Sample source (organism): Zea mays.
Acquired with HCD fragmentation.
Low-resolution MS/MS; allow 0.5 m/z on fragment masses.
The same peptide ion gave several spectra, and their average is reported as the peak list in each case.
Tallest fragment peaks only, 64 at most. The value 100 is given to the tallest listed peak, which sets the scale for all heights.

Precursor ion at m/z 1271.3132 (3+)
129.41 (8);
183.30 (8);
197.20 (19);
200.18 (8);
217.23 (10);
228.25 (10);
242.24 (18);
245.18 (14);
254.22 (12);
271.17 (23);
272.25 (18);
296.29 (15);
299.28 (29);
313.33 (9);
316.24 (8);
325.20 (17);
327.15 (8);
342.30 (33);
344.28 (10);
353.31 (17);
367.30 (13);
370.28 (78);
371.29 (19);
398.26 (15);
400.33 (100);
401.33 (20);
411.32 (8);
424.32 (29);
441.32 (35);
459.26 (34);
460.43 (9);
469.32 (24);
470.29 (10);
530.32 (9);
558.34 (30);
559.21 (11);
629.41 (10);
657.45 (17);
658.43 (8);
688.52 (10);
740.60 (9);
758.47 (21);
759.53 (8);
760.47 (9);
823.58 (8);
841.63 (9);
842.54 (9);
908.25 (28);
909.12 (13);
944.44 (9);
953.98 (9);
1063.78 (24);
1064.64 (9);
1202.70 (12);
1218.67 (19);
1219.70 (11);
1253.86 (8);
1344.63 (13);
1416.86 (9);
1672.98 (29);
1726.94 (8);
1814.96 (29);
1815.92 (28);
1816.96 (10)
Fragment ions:
400.33 y3 +PRK
758.47 y6 +WGD
1202.70 y9 +WEE
1814.96 y15
908.25 y15 2+
1063.78 y18 2+ +PTI
1344.63 y23 2+
242.24 b3 +AAV
313.33 b4 +A
370.28 b5 +G
469.32 b6 +V
342.30 a5
441.32 a6
371.29 b5 M+1
401.33 y3 M+1
470.29 b6 M+1
759.53 y6 M+1
1815.92 y15 M+1
Candidate: AAVAGVPFVDVVTTMLDPTIPLTTAEWEEWGDPRK
Confidence: 0.90
Elemental formula: C174H267N41O53S; Monoisotopic mass: 3810.9179 Da; Matched intensity: 45%; Residues whose order the peaks leave open: A1-V3, P7-V12, T13-D17, P18-I20, P21-E26, W27-E29, W30-D32, P33-K35